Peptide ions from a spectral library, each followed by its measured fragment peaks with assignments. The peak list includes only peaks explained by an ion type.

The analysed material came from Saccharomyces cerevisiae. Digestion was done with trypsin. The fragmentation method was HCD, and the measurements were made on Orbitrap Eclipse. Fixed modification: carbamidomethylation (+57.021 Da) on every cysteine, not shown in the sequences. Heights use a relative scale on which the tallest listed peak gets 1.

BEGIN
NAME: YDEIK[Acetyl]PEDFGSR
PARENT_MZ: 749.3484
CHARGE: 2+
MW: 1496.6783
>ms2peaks
136.076/0.10 (imm(Y))
175.119/0.05 (y1)
245.077/0.04 (internal DE)
251.103/0.05 (a2)
279.099/0.17 (b2)
284.198/0.05 (internal IK[Acetyl])
319.173/0.02 (y3)
358.162/0.03 (internal DEI)
395.230/0.03 (internal EIK[Acetyl]-H2O)
404.186/0.02 (y7^2)
408.141/0.28 (b3)
413.240/0.02 (internal EIK[Acetyl])
466.242/0.15 (y4)
489.239/0.05 (y8^2)
493.232/0.03 (a4)
521.225/0.04 (b4)
528.268/0.02 (internal DEIK[Acetyl])
581.269/0.05 (y5)
710.310/0.03 (y6)
789.359/0.02 (y7-H2O)
790.341/0.02 (y7-NH3)
807.365/1.00 (y7)
977.470/0.33 (y8)
1090.554/0.07 (y9)
1219.600/0.04 (y10)
1334.624/0.03 (y11)
END
How sure: secure

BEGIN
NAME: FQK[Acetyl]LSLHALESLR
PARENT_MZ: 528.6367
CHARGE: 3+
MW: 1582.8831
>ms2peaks
175.119/0.16 (y1)
201.124/0.06 (internal LS)
256.202/0.22 (internal K[Acetyl]L-CO)
259.108/0.12 (b2-NH3)
276.135/0.22 (b2)
284.198/0.11 (internal K[Acetyl]L)
299.172/0.06 (internal QK[Acetyl])
353.219/0.06 (internal K[Acetyl]LS-H2O)
371.230/0.12 (internal K[Acetyl]LS)
375.236/0.18 (y3)
413.233/0.45 (y7^2)
446.241/0.17 (b3)
448.754/0.08 (b7^2)
469.775/0.08 (y8^2)
504.279/0.28 (y4)
513.291/0.32 (y9^2)
569.834/0.39 (y10^2)
617.362/0.54 (y5)
654.886/0.84 (y11^2)
688.400/1.00 (y6)
709.910/0.20 (y12-H2O^2)
710.405/0.42 (y12-NH3^2)
718.916/0.09 (y12^2)
825.458/0.52 (y7)
938.542/0.14 (y8)
1025.574/0.40 (y9)
1138.658/0.15 (y10)
END
How sure: secure

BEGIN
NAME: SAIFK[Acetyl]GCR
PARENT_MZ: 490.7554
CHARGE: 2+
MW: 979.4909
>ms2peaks
120.081/0.09 (imm(F))
126.092/0.10 (imm(K(ac)-NH3))
131.082/0.19 (a2)
143.118/0.01 (imm(K(ac)))
157.134/0.03 (internal AI-CO)
158.093/0.01 (y1-NH3)
159.077/0.12 (b2)
175.120/0.08 (y1)
185.129/0.01 (internal AI)
218.060/0.01 (internal GC)
233.166/0.08 (internal IF-CO)
254.151/0.01 (b3-H2O)
261.161/0.02 (internal IF)
272.162/0.10 (b3)
281.643/0.02 (y4^2)
318.124/0.01 (y2-NH3)
318.183/0.05 (internal FK[Acetyl])
335.151/0.02 (y2)
355.177/0.12 (y5^2)
375.146/0.03 (y3-NH3)
375.204/0.01 (internal FK[Acetyl]G)
388.166/0.01 (internal K[Acetyl]GC)
392.173/0.35 (y3)
411.720/0.03 (y6^2)
431.267/0.02 (internal IFK[Acetyl])
545.252/0.03 (y4-NH3)
562.278/0.46 (y4)
692.321/0.03 (y5-NH3)
709.346/1.00 (y5)
822.431/0.29 (y6)
893.467/0.02 (y7)
END
How sure: secure